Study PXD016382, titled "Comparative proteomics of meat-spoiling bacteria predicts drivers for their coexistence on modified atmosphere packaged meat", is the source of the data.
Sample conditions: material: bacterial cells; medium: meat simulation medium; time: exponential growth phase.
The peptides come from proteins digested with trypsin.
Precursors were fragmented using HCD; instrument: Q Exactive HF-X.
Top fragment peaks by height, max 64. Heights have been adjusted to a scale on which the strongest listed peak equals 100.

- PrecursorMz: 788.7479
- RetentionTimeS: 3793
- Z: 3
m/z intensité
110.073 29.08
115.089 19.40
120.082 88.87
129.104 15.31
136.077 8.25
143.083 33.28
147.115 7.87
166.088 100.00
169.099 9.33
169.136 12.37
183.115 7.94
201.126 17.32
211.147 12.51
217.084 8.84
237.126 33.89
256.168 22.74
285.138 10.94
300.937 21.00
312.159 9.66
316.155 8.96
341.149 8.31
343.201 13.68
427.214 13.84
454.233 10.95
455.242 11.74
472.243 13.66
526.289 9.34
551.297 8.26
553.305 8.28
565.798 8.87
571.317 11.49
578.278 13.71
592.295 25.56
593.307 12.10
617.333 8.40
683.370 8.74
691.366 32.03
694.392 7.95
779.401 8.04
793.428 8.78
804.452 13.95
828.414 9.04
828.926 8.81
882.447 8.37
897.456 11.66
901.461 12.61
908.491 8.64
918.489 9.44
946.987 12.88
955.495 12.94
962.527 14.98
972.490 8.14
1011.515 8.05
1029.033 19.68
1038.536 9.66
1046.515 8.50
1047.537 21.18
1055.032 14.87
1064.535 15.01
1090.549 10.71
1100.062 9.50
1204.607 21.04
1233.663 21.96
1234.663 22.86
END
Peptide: AALSEVFDKENIEQVVHFAAF
ID confidence: 99%
Modified residues: none
Chemical formula: C109H162N26O33
Precursor mass error: +17.8 ppm
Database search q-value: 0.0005
Observed mass: 2363.222 Da
Cleavage: one end was not made by the enzyme
Residues whose order the peaks leave open: F7-E10, Q14-V15
Fragment ions:
imm. H 110.073
a2 115.089
imm. F 120.082
b2 143.083
y1 166.088
internal LS-H2O 183.115
internal LS 201.126
internal SE 217.084
y2 237.126
b3 256.168
internal HF 285.138
internal SEV 316.155
b4 343.201
internal HFAA 427.214
b5-H2O 454.233
internal VHFA 455.242
b5 472.243
b6-H2O 553.305
b6 571.317
y5 592.295
y6 691.366
b15-NH3^2+ 828.926
y15^2+ 897.456
y8-NH3 901.461
y8 918.489
y16^2+ 946.987
b17^2+ 955.495
y17^2+ 1011.515
b18^2+ 1029.033
y18-NH3^2+ 1046.515
y9 1047.537
y18^2+ 1055.032
b19^2+ 1064.535
b10 1090.549
b20^2+ 1100.062
b11 1204.607